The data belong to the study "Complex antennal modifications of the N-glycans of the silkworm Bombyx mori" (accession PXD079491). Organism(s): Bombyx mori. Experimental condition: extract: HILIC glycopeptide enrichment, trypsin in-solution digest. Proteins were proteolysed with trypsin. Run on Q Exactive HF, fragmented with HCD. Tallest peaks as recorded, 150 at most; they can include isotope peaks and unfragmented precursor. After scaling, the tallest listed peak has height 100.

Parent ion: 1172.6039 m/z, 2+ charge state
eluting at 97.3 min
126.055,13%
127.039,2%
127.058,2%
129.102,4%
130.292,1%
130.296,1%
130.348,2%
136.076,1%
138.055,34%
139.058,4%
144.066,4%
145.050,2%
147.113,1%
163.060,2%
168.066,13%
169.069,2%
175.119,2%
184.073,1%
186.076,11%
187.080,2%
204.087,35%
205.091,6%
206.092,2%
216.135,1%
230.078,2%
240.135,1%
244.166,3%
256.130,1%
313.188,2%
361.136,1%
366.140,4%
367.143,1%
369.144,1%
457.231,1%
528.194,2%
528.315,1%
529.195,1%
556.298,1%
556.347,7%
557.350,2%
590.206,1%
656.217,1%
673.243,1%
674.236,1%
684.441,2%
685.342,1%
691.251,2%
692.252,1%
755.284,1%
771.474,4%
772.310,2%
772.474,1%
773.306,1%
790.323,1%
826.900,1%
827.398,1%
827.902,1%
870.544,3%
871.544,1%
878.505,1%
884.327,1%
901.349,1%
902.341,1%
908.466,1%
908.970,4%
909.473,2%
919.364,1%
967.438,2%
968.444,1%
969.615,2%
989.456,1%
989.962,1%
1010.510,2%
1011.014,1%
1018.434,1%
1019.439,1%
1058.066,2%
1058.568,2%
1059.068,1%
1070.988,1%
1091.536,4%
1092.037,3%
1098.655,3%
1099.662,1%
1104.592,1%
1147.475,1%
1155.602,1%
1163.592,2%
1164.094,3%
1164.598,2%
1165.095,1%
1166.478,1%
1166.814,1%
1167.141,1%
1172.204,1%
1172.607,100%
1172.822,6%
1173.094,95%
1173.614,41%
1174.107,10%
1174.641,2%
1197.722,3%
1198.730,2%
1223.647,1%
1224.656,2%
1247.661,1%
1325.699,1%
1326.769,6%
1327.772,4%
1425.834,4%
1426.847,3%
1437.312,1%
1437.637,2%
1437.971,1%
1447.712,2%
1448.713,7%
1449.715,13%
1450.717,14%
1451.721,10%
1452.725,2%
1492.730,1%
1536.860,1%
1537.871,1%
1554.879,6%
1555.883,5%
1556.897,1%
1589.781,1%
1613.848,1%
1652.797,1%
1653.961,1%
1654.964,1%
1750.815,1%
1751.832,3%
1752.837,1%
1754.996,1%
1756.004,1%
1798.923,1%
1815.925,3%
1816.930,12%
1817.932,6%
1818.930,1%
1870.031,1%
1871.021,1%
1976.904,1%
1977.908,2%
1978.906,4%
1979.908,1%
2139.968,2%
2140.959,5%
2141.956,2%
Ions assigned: 147.113 (y1 +K), 244.166 (y2 +P), 556.347 (y5 +PSK), 684.441 (y6 +K), 771.474 (y7 +S), 870.544 (y8 +V), 969.615 (y9 +V), 1098.655 (y10 +E), 1197.722 (y11 +V), 1326.769 (y12 +E), 1425.834 (y13 +V), 1554.879 (y14 +E), 1653.961 (y15 +V), 1754.996 (y16 +T), 1870.031 (y17 +D), 1058.066 (y20++ +SGT), 230.078 (b2 +ND), 590.206 (b6), 691.251 (b7 +T), 790.323 (b8 +V), 919.364 (b9 +E), 1018.434 (b10 +V), 1147.475 (b11 +E), 129.102 (y1-H2O), 1536.860 (y14-H2O), 673.243 (b7-H2O), 772.310 (b8-H2O), 901.349 (b9-H2O), 902.341 (b9-NH3), 1163.592 (prec-H2O++), 1172.607 (prec++), 313.188 (internal SKP), 361.136 (internal DSGT), 457.231 (internal VEVE), 557.350 (y5 isotope), 692.252 (b7 isotope), 772.474 (y7 isotope), 871.544 (y8 isotope), 1019.439 (b10 isotope), 1058.568 (y20++ isotope), 1059.068 (y20++ 2nd isotope), 1099.662 (y10 isotope), 1164.094 (prec-H2O++ isotope), 1164.598 (prec-H2O++ 2nd isotope), 1165.095 (prec-H2O++ 3rd isotope), 1198.730 (y11 isotope), 1327.772 (y12 isotope), 1426.847 (y13 isotope), 1537.871 (y14-H2O isotope), 1555.883 (y14 isotope), 1556.897 (y14 2nd isotope), 1654.964 (y15 isotope), 1756.004 (y16 isotope), 1871.021 (y17 isotope)
Candidate: NDSGTDTVEVEVEVVSKPSKPK, firm, 99%
Mods: none
Molecular formula: C99H166N26O39
Precursor mass error: +5.4 ppm
Share of listed intensity explained: 31%
Bonds covered: 16 of 21
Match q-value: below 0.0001
Protein: Hemolin (A0A8R2M820)
Position in protein: 4829-4850
Taxon: Bombyx mori
Precursor neutral mass: 2343.193 Da